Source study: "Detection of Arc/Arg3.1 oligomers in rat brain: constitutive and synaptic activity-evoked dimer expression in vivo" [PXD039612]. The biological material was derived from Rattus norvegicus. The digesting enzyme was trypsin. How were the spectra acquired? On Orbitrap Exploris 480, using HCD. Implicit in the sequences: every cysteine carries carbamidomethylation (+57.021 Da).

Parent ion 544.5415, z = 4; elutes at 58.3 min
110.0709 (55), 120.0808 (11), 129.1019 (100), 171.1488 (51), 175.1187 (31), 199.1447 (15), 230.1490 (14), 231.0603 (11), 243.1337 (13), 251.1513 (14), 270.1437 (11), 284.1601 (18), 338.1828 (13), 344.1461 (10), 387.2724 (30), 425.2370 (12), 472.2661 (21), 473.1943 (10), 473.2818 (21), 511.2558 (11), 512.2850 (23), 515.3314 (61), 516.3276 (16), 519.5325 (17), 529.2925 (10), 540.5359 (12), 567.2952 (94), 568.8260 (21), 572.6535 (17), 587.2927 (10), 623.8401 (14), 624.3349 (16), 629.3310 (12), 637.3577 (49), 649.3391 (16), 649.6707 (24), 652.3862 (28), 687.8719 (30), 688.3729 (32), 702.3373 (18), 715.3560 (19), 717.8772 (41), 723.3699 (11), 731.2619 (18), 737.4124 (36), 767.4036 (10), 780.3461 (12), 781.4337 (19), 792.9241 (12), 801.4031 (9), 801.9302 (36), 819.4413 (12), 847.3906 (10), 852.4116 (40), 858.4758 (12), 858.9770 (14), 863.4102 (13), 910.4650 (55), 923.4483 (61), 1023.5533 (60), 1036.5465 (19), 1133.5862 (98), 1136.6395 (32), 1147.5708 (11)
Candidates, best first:
1. TKDDLEVTHLIEEHQLVR: almost certain
Modifications: none
Theoretical neutral mass: 2174.1331 Da
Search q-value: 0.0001
Taxon: Rattus norvegicus
Observed mass: 2174.137 Da
Peaks accounted for:
110.0709,imm H
175.1187,y1
230.1490,b2
231.0603,internal-DD
243.1337,internal-LE
251.1513,internal-HL
338.1828,internal-VTH
344.1461,internal-DDL
387.2724,y3
425.2370,y10+++
511.2558,b9-H2O++
512.2850,y8++
515.3314,y4
568.8260,y9++
572.6535,y14+++
624.3349,b11-H2O++
637.3577,y10++
649.3391,y16+++
649.6707,y16+++ isotope
652.3862,y5
687.8719,y11++
688.3729,y11++ isotope
702.3373,b6
737.4124,y12++
781.4337,y6
792.9241,y13-H2O++
801.4031,b7
801.9302,y13++
858.4758,y14++
858.9770,y14++ isotope
910.4650,y7
1023.5533,y8
1136.6395,y9